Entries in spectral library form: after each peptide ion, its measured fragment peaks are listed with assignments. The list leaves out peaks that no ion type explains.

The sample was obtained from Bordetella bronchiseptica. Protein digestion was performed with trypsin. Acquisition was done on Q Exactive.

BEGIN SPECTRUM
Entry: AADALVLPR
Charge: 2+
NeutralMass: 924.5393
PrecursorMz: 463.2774
#m/z  intensidad  asignación
112.087  24  immonium R-NH3
115.087  90  a2
143.082  72  b2
157.135  23  internal AL-CO
158.093  17  y1-NH3
159.076  25  internal AD-CO
175.119  79  y1
185.129  23  internal AL
187.071  32  internal AD
255.144  44  y2-NH3
258.107  63  b3
272.171  37  y2
300.154  18  internal DAL
329.147  23  b4
368.227  22  y3-NH3
385.255  53  y3
484.328  100  y4
597.405  48  y5
668.449  22  y6
783.479  36  y7
END SPECTRUM
Est. probability: 0.99